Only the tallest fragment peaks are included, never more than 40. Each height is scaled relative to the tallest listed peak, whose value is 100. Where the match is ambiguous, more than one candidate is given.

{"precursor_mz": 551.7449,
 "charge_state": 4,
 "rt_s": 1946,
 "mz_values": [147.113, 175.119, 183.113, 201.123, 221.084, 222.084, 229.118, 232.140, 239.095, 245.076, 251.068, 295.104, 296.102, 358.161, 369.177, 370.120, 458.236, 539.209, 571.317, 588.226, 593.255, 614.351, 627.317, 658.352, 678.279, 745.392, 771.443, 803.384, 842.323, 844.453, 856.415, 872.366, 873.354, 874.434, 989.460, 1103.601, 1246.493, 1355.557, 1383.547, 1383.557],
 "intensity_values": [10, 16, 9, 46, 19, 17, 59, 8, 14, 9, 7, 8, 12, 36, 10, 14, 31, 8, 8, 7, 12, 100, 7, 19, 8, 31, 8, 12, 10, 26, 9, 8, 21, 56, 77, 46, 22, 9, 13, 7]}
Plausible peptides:
- DDRDASFHC(cam)AAHYSLPEGR (high)
PTMs: carbamidomethylation on C9 | Chemical formula: C92H134N30O32S | Precursor mass error: +0.2 ppm | Intensity explained: 16% | Bonds covered: 8 of 18 | Species: Homo sapiens | Measured neutral mass: 2202.950 Da | Order not shown by the fragments: D1-A10, P16-E17
Labelled peaks: 175.119 y1 | 232.140 y2 | 458.236 y4 | 571.317 y5 | 658.352 y6 | 588.226 b10(2+) | 1246.493 b11 | 1383.547 b12 | 1355.557 a12
Probably co-isolated: IDEMPEAAVK, 2+, precursor 551.78. Ions: 147.113 y1 | 229.118 b2 | 358.161 b3 | 614.351 y6 | 745.392 y7 | 874.434 y8 | 989.460 y9

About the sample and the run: This one is from Homo sapiens. The study compares the glomerular proteome of two forms of C3 glomerulopathy, dense deposit disease and C3 glomerulonephritis, to explain why deposits appear dense only in dense deposit disease. Glomeruli were laser-microdissected from kidney biopsies of patient cases and controls and analysed by label-free LC-MS/MS. Experimental condition: material: laser-microdissected glomeruli (FFPE kidney biopsy); clinical group: C3 glomerulonephritis. Peptides were produced with trypsin as the protease.